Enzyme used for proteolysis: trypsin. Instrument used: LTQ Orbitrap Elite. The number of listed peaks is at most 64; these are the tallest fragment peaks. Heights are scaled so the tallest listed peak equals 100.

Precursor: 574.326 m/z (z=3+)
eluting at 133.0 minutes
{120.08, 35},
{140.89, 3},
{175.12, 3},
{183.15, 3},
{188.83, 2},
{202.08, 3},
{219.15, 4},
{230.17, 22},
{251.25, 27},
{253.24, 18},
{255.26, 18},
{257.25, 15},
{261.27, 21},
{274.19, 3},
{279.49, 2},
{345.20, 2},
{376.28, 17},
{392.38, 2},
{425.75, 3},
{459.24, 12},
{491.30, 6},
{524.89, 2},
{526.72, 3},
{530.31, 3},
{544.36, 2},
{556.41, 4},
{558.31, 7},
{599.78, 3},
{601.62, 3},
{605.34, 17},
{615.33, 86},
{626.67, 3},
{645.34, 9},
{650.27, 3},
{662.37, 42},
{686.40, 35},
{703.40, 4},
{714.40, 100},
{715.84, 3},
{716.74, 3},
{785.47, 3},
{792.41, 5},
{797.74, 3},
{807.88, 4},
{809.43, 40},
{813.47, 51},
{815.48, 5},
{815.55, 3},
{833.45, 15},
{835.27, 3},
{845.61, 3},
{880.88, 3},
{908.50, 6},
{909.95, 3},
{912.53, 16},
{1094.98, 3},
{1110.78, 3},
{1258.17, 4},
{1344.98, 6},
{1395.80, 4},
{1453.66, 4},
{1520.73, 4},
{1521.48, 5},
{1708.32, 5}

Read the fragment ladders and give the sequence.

With m/z 574.326 and charge 3+, the precursor has a neutral mass of 1719.956 Da.

The y ladder begins at 19.018 (water plus a proton) and is read from the C-terminus:
y1 376.28: +357.26 = K(+229.16)
y2 491.30: +115.02 = D
y3 605.34: +114.04 = N
y4 662.37: +57.03 = G
y5 809.43: +147.06 = F
y6 908.50: +99.07 = V
Final y -> MH+: 812.46 = a gap that this step does not resolve

From the N-terminus, the b series, with one proton (1.007) as its origin:
b1 345.20: +344.19 = D with the terminal +229.16
b2 459.24: +114.04 = N
b3 558.31: +99.07 = V
b4 615.33: +57.02 = G
b5 714.40: +99.07 = V
b6 813.47: +99.07 = V
b7 912.53: +99.06 = V

Peptide match [+229.1629]-DNVGVVVFGNDK[+229.1629]; calc. mass 1719.956 Da.

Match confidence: almost certain, 99%
Peak labels:
714.40: b5
615.33: b4
813.47: b6
662.37: y4
809.43: y5
686.40: a5
120.08: F immonium
230.17: tag ion
376.28: y1
605.34: y3
912.53: b7
459.24: b2
645.34: y4-NH3
558.31: b3
491.30: y2
908.50: y6
792.41: y5-NH3
785.47: a6
530.31: a3
345.20: b1